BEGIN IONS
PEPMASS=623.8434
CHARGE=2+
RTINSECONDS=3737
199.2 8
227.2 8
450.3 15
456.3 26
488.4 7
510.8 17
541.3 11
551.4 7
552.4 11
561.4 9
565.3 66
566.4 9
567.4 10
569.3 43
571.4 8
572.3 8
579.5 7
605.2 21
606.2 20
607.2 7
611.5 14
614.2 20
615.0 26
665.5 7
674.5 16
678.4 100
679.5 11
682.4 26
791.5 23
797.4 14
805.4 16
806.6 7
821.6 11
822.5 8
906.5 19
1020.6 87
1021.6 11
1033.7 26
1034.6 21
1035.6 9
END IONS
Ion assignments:
mz,ion
450.3,y_3
565.3,y_4
678.4,y_5
791.5,y_6
906.5,y_7
1020.6,y_8
510.8,y_8 2+
567.4,y_9 2+
227.2,b_2
456.3,b_4
569.3,b_5
682.4,b_6
797.4,b_7
551.4,b_5-H2O
552.4,b_5-NH3
665.5,b_6-NH3
199.2,a_2
541.3,a_5
615.0,parent-H2O 2+
566.4,y_4 M+1
679.5,y_5 M+1
1021.6,y_8 M+1
Peptide matches: {"LINDILDFQR": 0.99}
Calculated monoisotopic mass: 1245.6717 Da; Matched intensity: 70%; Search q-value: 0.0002

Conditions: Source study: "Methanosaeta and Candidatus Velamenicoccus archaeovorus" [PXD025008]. Enzymatic digestion was performed using trypsin. Setup: LTQ Orbitrap Velos, CID. The fragment scans are low resolution (about ±0.5 m/z).